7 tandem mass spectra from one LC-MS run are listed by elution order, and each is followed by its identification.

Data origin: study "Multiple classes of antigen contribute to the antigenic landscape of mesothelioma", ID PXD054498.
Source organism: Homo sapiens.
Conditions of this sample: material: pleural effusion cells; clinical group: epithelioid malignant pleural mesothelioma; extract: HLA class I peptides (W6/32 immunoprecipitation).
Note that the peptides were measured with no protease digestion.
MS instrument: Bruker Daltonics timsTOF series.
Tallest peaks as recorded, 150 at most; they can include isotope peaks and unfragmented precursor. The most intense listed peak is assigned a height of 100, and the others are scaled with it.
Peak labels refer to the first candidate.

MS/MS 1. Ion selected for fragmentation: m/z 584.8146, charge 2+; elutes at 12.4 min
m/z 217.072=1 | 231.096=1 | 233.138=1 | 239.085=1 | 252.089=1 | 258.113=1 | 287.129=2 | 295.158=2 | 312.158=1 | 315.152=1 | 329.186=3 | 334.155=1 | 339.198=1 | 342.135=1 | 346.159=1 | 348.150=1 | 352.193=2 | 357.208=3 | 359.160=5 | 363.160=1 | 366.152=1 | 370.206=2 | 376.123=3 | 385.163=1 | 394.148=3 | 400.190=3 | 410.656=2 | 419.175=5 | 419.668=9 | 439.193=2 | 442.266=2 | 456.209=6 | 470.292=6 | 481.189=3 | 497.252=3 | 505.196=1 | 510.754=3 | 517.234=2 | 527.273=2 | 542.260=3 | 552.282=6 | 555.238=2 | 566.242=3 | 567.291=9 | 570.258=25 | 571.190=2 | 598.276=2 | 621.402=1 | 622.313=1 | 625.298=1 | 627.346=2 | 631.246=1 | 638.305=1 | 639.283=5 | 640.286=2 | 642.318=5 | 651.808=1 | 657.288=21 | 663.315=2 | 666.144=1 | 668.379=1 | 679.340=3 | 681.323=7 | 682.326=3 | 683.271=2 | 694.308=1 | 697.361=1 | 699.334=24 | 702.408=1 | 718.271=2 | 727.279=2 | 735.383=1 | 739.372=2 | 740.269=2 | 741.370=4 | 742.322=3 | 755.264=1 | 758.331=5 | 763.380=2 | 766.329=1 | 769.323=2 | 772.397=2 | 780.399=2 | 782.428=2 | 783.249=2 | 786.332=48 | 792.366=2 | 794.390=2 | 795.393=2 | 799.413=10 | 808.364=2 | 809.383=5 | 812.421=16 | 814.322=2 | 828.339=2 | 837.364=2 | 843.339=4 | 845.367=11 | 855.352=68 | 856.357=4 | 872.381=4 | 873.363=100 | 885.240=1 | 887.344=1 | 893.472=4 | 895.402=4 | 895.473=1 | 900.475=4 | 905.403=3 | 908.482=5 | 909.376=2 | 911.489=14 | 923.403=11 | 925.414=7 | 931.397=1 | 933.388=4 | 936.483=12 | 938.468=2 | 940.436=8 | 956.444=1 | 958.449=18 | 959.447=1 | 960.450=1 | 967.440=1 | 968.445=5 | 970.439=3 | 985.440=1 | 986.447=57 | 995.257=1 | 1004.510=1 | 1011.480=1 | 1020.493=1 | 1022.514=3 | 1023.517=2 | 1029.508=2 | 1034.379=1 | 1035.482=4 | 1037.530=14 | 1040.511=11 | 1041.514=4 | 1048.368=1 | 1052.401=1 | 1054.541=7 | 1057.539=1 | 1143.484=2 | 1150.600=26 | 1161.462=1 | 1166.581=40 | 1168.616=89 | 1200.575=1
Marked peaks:
y(3): 370.206
y(6): 642.318
y(7): 699.334
y(8): 812.421
y(9): 911.489
y(10): 1040.511
b(3): 357.208
b(4): 470.292
b(8): 799.413
b(9): 936.483
b(10): 1037.530
y(3)-H2O: 352.193
y(6)-NH3: 625.298
y(7)-H2O: 681.323
y(9)-H2O: 893.472
y(10)-H2O: 1022.514
b(3)-H2O: 339.198
b(10)-NH3: 1020.493
b(10)-NH3 2+: 510.754
a(9): 908.482
precursor: 1168.616
y(7)-H2O isotope: 682.326
y(10)-H2O isotope: 1023.517
y(10) isotope: 1041.514
Match: KEVIGGTNHTL, confident
Modifications: none
Error: -8.7 ppm
Backbone bonds with an ion: 8 of 10
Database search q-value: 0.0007
Protein's organism: Homo sapiens
Neutral mass: 1167.615 Da

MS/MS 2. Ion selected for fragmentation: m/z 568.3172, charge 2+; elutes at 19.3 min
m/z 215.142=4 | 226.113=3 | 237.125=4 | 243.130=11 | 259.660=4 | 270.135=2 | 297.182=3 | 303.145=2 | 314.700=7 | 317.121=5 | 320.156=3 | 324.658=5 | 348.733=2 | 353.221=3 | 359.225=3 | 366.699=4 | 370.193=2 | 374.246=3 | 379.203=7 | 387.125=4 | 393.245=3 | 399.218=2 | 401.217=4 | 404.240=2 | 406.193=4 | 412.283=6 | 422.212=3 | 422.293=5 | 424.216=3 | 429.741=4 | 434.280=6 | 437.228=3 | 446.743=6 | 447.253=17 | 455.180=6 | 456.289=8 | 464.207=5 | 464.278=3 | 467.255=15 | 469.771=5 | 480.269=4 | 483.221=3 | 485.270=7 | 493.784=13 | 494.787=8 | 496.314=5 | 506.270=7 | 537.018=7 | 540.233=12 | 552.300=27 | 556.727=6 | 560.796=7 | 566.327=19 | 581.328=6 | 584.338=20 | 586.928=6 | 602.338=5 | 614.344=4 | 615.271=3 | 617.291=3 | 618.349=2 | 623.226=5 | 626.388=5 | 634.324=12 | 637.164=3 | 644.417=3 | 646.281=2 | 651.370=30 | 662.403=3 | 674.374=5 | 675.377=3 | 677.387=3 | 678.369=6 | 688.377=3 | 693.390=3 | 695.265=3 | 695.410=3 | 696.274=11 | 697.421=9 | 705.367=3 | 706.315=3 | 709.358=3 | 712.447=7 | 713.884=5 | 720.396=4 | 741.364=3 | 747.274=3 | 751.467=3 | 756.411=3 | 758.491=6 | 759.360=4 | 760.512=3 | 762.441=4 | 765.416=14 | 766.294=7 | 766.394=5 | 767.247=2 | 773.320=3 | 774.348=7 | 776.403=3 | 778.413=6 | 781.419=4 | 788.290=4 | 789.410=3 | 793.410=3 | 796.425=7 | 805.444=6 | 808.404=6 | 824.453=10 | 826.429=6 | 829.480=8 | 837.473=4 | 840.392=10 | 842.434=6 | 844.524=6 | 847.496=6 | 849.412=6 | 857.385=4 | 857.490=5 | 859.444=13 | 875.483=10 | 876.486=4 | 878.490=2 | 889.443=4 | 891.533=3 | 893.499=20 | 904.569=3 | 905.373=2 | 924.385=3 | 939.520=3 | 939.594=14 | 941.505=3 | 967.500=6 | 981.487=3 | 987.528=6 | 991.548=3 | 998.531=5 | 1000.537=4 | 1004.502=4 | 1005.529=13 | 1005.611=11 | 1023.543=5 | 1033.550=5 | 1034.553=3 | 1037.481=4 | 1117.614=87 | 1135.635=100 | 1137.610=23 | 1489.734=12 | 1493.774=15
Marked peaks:
y(3): 424.216
y(4): 552.300
y(5): 651.370
y(6): 765.416
y(7): 893.499
y(7) 2+: 447.253
b(2): 243.130
b(4): 485.270
b(5): 584.338
b(6): 712.447
b(7): 875.483
b(8): 1004.502
y(3)-H2O: 406.193
y(5)-NH3: 634.324
b(3)-H2O: 353.221
b(4)-H2O: 467.255
b(5)-H2O: 566.327
b(6)-NH3: 695.410
b(7)-H2O: 857.490
b(7)-NH3 2+: 429.741
b(8)-NH3: 987.528
b(8)-H2O 2+: 493.784
a(2): 215.142
a(7): 847.496
precursor: 1135.635
b(7) isotope: 876.486
Match: ELKNVKYEL, confident
Modifications: none
Error: -7.6 ppm
Backbone bonds with an ion: 7 of 8
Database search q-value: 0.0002
Protein's organism: Homo sapiens
Neutral mass: 1134.620 Da

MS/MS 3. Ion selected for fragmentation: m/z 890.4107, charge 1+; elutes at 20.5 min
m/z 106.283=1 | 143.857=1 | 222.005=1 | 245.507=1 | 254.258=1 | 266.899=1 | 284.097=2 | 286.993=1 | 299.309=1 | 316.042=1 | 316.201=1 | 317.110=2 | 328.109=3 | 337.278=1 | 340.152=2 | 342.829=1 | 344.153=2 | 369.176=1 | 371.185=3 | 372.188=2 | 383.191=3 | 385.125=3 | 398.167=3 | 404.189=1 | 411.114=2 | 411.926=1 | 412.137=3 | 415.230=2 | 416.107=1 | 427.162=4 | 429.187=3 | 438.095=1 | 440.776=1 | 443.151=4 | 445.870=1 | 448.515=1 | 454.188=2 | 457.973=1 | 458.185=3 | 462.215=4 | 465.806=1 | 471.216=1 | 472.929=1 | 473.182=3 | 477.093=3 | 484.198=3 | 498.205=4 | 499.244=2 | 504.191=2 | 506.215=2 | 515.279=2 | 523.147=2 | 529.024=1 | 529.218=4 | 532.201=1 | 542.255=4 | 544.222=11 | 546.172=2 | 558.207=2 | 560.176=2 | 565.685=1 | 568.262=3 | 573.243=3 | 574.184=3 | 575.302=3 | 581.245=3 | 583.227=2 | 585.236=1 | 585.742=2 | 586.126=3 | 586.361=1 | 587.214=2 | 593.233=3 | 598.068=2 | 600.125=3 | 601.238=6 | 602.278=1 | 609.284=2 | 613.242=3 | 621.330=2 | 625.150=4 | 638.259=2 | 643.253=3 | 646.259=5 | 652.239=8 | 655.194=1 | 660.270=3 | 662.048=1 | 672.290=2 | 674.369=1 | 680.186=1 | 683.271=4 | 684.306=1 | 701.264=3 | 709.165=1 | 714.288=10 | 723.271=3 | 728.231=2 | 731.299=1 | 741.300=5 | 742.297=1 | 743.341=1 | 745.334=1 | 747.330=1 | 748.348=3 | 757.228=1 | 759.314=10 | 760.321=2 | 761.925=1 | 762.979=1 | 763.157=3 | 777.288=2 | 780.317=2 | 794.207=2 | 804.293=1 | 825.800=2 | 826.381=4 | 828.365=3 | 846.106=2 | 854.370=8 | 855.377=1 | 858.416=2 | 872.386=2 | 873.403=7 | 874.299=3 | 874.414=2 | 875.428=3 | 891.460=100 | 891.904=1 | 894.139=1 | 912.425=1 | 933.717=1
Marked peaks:
y(5): 462.215
y(6): 575.302
b(4): 429.187
b(5): 544.222
b(6): 601.238
b(8): 759.314
b(6)-H2O: 583.227
b(8)-H2O: 741.300
a(6): 573.243
precursor-H2O: 872.386
precursor-NH3: 873.403
b(8)-H2O isotope: 742.297
b(8) isotope: 760.321
precursor-NH3 isotope: 874.414
Match: AEDLDGGTL, confident
Modifications: none
Error: +0.6 ppm
Backbone bonds with an ion: 5 of 8
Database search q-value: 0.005
Protein's organism: Homo sapiens
Neutral mass: 889.403 Da

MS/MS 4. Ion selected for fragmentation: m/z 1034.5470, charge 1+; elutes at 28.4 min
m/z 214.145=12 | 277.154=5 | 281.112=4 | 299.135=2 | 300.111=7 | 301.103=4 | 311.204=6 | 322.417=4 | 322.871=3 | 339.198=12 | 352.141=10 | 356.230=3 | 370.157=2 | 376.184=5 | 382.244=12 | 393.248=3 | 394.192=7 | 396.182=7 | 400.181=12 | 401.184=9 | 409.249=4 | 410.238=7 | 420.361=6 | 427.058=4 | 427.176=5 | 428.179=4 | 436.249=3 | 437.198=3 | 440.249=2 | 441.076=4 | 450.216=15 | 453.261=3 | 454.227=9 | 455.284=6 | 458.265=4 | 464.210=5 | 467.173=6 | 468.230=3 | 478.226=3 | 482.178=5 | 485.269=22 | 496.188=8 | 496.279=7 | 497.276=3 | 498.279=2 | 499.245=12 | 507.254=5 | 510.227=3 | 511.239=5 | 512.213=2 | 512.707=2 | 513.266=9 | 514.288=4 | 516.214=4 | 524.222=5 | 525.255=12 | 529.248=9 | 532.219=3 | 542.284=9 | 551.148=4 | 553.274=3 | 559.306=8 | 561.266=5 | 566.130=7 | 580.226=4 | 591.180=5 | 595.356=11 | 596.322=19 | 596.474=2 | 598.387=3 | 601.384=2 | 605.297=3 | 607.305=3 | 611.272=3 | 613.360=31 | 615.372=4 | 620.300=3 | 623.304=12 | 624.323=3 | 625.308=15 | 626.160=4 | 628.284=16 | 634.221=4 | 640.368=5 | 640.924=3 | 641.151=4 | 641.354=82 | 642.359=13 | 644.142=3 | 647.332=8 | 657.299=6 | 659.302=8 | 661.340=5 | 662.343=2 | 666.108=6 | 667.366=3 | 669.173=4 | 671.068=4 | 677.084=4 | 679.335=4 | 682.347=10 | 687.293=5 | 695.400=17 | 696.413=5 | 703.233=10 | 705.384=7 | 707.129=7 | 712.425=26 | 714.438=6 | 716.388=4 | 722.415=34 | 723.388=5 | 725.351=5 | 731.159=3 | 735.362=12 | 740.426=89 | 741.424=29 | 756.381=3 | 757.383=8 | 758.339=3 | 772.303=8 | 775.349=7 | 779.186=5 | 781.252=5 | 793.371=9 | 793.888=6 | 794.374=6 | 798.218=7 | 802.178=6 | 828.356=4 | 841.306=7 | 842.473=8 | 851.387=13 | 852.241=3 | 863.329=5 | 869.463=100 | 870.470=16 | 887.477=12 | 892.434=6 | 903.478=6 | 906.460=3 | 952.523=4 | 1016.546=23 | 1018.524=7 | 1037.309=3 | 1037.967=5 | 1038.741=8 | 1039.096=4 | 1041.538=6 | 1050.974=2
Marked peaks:
y(3): 394.192
y(6): 679.335
y(7): 793.371
y(8): 906.460
b(3): 356.230
b(4): 485.269
b(5): 542.284
b(6): 641.354
b(7): 740.426
b(8): 869.463
y(3)-H2O: 376.184
y(7)-H2O: 775.349
b(4)-NH3: 468.230
b(5)-NH3: 525.255
b(6)-NH3: 624.323
b(7)-H2O: 722.415
b(7)-NH3: 723.388
a(5): 514.288
a(6): 613.360
a(7): 712.425
precursor-H2O: 1016.546
int(NEGV): 400.181
b(6) isotope: 642.359
b(7) isotope: 741.424
y(7) isotope: 794.374
b(8) isotope: 870.470
Match: KLNEGVVEF, confident
Modifications: none
Error: -4.5 ppm
Backbone bonds with an ion: 8 of 8
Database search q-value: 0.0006
Protein's organism: Homo sapiens
Neutral mass: 1033.540 Da

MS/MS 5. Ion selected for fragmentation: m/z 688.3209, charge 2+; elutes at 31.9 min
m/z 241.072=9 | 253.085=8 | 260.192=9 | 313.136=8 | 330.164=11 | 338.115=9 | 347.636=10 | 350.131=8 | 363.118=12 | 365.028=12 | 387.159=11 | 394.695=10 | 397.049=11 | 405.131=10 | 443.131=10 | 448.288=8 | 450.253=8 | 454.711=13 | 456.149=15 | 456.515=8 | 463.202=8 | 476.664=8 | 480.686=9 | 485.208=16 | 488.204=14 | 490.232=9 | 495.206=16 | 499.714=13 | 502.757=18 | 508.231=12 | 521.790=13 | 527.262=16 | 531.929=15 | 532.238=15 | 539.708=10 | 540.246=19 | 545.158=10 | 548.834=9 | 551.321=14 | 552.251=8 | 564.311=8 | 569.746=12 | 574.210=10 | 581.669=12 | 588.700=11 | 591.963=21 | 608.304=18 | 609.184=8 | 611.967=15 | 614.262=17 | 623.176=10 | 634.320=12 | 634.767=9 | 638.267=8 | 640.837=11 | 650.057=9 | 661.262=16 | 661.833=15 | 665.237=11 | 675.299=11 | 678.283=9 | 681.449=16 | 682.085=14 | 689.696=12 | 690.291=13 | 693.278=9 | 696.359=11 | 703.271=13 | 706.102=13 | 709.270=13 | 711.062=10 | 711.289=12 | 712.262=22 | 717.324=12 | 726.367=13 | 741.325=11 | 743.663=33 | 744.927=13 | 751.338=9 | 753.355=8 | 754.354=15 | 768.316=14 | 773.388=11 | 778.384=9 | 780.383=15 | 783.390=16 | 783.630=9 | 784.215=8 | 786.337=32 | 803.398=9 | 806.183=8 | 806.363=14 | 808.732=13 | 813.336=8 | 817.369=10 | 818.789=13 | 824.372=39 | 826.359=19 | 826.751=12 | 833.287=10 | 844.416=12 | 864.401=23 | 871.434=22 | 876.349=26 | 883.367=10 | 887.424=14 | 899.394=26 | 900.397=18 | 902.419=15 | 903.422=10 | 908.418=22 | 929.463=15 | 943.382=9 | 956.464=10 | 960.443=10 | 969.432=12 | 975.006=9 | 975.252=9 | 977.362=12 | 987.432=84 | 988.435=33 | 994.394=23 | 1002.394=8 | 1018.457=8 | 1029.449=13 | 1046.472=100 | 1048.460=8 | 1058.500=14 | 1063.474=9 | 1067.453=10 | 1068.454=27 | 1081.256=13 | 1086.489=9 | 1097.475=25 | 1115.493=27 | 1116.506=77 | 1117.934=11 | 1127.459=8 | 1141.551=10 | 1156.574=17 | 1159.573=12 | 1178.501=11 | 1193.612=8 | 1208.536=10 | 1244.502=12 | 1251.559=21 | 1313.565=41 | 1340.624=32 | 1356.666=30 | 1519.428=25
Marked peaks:
y(8): 1046.472
b(3): 330.164
b(6): 711.289
b(7): 824.372
b(8): 987.432
b(9): 1115.493
y(8)-NH3: 1029.449
y(9)-H2O: 1141.551
b(6)-H2O: 693.278
b(7)-H2O: 806.363
b(8)-H2O: 969.432
b(9)-H2O: 1097.475
b(10)-NH3 2+: 614.262
b(8) isotope: 988.435
Match: SEIEDHIYQEL, confident
Modifications: none
Error: -2.2 ppm
Backbone bonds with an ion: 5 of 10
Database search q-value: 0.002
Protein's organism: Homo sapiens
Neutral mass: 1374.627 Da

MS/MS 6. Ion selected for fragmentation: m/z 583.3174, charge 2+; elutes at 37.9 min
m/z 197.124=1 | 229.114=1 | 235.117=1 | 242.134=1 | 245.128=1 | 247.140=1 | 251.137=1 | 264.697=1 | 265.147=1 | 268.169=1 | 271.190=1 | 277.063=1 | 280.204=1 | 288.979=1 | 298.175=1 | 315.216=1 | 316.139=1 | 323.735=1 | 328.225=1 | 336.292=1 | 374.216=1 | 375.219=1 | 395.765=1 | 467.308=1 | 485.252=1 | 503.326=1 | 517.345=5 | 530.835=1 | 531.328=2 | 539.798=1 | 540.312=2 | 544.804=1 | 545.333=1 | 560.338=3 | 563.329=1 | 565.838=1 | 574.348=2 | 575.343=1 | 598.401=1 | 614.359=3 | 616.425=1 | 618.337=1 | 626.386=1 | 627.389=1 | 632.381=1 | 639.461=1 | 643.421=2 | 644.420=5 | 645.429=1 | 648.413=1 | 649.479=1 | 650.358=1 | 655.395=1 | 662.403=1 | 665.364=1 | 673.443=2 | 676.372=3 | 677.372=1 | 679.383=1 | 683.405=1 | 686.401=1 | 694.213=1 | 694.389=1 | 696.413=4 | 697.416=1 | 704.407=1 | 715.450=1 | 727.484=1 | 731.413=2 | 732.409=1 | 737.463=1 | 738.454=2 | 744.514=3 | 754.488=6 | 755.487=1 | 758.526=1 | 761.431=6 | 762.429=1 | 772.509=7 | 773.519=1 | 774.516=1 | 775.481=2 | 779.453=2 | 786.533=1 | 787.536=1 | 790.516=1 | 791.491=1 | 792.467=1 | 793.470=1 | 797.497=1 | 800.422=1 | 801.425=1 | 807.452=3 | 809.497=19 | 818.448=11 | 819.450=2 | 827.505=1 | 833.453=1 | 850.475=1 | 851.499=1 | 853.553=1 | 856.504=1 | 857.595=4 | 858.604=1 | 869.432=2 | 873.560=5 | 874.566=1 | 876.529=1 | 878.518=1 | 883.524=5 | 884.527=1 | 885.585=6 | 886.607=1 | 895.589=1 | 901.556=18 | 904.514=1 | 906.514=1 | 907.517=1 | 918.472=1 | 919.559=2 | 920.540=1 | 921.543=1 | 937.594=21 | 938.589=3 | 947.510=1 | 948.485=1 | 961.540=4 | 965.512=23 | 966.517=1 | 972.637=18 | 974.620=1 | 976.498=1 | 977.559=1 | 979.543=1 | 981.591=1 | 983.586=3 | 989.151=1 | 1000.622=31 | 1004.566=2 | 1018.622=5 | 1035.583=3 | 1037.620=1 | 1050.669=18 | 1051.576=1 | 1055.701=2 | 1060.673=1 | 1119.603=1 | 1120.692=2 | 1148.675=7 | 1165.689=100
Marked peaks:
y(4): 618.337
y(5): 731.413
y(6): 818.448
y(7): 965.512
y(8) 2+: 539.798
b(6): 704.407
b(7): 833.453
b(8): 961.540
y(7)-H2O: 947.510
y(7)-NH3: 948.485
b(6)-H2O: 686.401
y(5) isotope: 732.409
y(6) isotope: 819.450
y(7) isotope: 966.517
Match: SLFSLREKW, fairly confident
Modifications: none
Error: -7.6 ppm
Backbone bonds with an ion: 8 of 8
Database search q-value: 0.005
Protein's organism: Homo sapiens
Neutral mass: 1164.620 Da
Looks chimeric with: DLKLRKFVF (2+, m/z 583.36): b(2) 229.114, y(4) 540.312, b(5) 626.386, y(5) 696.413, b(6) 754.488, y(6) 809.497, b(7) 901.556, y(7) 937.594, b(8) 1000.622, y(8) 1050.669

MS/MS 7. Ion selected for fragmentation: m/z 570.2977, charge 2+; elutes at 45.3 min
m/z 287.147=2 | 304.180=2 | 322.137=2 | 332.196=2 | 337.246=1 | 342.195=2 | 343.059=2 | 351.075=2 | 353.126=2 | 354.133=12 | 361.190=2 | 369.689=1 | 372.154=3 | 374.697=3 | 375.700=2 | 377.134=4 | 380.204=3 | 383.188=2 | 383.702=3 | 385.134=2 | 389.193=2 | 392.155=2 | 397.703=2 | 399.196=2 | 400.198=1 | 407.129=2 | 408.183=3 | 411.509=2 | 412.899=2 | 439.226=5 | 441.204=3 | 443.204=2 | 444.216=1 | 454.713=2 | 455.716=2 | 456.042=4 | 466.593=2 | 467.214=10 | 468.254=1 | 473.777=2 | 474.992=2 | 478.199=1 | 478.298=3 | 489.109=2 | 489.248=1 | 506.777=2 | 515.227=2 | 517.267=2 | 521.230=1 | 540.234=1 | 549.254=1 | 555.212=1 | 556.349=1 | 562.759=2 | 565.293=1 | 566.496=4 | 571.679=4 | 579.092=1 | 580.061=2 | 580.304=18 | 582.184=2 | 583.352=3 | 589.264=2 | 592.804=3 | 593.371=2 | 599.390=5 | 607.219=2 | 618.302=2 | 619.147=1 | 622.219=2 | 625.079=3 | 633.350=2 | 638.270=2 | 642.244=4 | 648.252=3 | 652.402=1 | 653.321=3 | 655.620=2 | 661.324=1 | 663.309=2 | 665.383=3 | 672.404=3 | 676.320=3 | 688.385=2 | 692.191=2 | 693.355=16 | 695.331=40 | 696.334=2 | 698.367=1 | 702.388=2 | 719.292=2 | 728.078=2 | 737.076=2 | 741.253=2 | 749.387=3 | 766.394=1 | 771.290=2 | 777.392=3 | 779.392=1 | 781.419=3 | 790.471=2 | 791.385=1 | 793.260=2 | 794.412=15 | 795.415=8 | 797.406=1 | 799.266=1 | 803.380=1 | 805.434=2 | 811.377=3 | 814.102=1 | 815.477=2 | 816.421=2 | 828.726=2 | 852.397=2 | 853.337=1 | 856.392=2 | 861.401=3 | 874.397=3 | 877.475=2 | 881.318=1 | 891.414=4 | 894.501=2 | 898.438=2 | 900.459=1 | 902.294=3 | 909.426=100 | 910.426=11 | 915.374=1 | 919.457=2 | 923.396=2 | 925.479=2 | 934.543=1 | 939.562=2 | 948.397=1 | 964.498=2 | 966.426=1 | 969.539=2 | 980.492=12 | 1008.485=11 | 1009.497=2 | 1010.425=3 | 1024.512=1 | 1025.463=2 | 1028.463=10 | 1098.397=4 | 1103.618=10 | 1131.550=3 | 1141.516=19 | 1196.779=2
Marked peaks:
b(3): 354.133
b(4): 467.214
b(5): 580.304
b(6): 695.331
b(7): 794.412
b(7) 2+: 397.703
b(8): 909.426
b(9): 1008.485
b(8)-H2O: 891.414
a(4): 439.226
a(7): 766.394
a(9): 980.492
int(LLD): 342.195
int(LDVD): 443.204
b(6) isotope: 696.334
b(7) isotope: 795.415
b(8) isotope: 910.426
b(9) isotope: 1009.497
Match: SEHLLDVDVL, confident
Modifications: none
Error: -5.4 ppm
Backbone bonds with an ion: 7 of 9
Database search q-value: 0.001
Protein's organism: Homo sapiens
Neutral mass: 1138.581 Da